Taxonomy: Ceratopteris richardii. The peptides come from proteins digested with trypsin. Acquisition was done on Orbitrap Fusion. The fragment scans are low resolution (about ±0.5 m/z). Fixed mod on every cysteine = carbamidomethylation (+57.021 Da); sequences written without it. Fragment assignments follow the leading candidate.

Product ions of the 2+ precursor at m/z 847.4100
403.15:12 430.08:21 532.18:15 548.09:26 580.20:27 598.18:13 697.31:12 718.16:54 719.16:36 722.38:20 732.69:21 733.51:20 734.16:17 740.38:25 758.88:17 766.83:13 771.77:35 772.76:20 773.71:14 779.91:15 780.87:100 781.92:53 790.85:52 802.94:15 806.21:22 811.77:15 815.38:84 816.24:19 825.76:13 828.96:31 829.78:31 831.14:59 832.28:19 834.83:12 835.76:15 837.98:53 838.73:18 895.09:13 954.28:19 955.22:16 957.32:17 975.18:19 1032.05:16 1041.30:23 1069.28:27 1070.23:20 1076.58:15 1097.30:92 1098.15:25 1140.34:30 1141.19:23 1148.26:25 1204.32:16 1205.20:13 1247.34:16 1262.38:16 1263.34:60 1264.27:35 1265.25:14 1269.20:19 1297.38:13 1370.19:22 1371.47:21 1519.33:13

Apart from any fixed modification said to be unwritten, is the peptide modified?
Yes, it is modified: oxidation on M8.

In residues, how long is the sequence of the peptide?
The peptide is 14 residues long.

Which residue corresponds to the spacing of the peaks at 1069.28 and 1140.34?
The interval measures 71.06 and matches alanine (A), residue mass 71.04.

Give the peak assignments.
[(403.15, "y3"), (532.18, "y4"), (722.38, "b7-H2O"), (740.38, "b7"), (790.85, "y13^2"), (837.98, "parent-H2O^2"), (954.28, "y7"), (1069.28, "y8"), (1070.23, "y8 iso1"), (1140.34, "y9"), (1141.19, "y9 iso1"), (1269.20, "y10")]

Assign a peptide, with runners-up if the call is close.
  LPLTEADM[Oxidation]QFELDR: 99%

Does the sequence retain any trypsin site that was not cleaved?
The peptide contains none.